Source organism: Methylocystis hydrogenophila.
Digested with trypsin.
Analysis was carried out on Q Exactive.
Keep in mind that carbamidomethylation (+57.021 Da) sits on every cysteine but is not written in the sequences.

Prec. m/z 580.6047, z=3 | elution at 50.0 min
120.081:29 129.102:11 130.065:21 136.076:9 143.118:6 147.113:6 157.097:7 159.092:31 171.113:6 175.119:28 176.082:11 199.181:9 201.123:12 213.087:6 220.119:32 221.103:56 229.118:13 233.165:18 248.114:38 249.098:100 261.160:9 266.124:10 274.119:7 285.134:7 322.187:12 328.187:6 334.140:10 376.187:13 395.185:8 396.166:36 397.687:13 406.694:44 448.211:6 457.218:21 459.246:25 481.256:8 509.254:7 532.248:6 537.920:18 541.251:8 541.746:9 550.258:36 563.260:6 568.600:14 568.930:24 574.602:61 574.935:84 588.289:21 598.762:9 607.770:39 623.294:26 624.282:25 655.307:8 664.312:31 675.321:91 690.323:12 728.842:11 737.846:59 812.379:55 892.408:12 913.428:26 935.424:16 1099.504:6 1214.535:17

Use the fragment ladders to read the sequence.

Taking the precursor at m/z 580.6047 with its charge of 3+, we get a neutral mass of 1738.792 Da.

y-ion series, C-terminus onward, starting at 19.018 (water plus a proton):
y1 175.119: +156.101 = R
y2 322.187: +147.068 = F
y3 459.246: +137.059 = H
y4 588.289: +129.043 = E
y5 675.321: +87.032 = S
y6 812.379: +137.058 = H
y7 913.428: +101.049 = T
y8 1099.504: +186.076 = W
y9 1214.535: +115.031 = D
Last y ion to whole peptide (MH+): 525.26 = a stretch of undetermined residues

So far the sequence reads {525.26}DWTHSEHFR, with masses in place of the unread parts.

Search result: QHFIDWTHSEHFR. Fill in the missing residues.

525.26 = QHFI (calculated 525.270)
Total: 1738.796 Da calculated, 1738.792 Da from the precursor.

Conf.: near certain
Labelled peaks: 249.098 (b2-NH3), 675.321 (y5), 574.935 (precursor-NH3^3), 574.602 (precursor-H2O^3), 737.846 (y11^2), 812.379 (y6), 406.694 (y6^2), 607.770 (y9^2), 248.114 (b2-H2O), 550.258 (y8^2), 396.166 (b3-NH3), 159.092 (W immonium), 664.312 (y10^2), 120.081 (F immonium), 175.119 (y1), 623.294 (b5-H2O), 913.428 (y7), 624.282 (b5-NH3), 459.246 (y3), 457.218 (y7^2), 588.289 (y4), 537.920 (y12^3), 233.165 (internal-FI-CO), 1214.535 (y9), 229.118 (internal-ID), 397.687 (y6-H2O^2), 376.187 (internal-FID), 201.123 (internal-ID-CO), 322.187 (y2), 728.842 (y11-H2O^2), 266.124 (b2), 541.746 (y8-NH3^2), 598.762 (y9-H2O^2), 261.160 (internal-FI), 541.251 (y8-H2O^2), 395.185 (b3-H2O), 655.307 (y10-H2O^2), 509.254 (b4-NH3), 285.134 (internal-HF), 448.211 (y7-H2O^2), 1099.504 (y8)